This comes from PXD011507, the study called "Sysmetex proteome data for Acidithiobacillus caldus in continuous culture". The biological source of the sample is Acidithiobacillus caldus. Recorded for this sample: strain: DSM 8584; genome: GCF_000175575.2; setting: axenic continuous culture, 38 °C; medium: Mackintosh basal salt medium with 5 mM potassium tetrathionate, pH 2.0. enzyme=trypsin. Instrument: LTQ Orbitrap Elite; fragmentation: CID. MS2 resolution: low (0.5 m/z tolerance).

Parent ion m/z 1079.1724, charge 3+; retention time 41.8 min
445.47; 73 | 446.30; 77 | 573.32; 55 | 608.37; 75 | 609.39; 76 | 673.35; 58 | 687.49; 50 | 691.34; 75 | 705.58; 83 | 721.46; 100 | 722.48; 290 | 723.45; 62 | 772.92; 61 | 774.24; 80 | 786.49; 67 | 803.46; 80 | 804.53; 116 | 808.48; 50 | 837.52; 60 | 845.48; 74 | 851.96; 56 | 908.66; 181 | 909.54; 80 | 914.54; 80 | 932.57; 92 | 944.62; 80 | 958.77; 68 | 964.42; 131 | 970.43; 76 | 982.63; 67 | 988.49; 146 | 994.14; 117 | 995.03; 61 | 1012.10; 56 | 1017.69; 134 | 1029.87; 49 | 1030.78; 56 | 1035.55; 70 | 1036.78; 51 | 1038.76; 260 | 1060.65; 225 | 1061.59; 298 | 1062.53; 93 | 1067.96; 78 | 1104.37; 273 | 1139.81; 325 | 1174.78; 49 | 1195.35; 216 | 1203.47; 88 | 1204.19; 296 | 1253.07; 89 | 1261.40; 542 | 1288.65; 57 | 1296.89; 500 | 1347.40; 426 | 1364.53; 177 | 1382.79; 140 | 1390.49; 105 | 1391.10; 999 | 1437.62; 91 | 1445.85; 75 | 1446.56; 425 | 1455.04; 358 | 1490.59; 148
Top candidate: ANAAQSTADQAMSTANSANQKAEEANEKVER, probability 99%
Molecular formula: C127H211N43O54S
Calculated monoisotopic mass: 3234.4807 Da
Precursor error: +4.5 ppm
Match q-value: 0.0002
Assignments: 774.24 -> y6 | 845.48 -> y7 | 772.92 -> y13²⁺ | 808.48 -> y14²⁺ | 851.96 -> y15²⁺ | 944.62 -> y17²⁺ | 1038.76 -> y19²⁺ | 1104.37 -> y20²⁺ | 1139.81 -> y21²⁺ | 1203.47 -> y22²⁺ | 1261.40 -> y23²⁺ | 1296.89 -> y24²⁺ | 1347.40 -> y25²⁺ | 1391.10 -> y26²⁺ | 1455.04 -> y27²⁺ | 1490.59 -> y28²⁺ | 994.14 -> y28³⁺ | 1017.69 -> y29³⁺ | 1288.65 -> b26²⁺ | 1445.85 -> y27-H2O²⁺ | 837.52 -> b18-H2O²⁺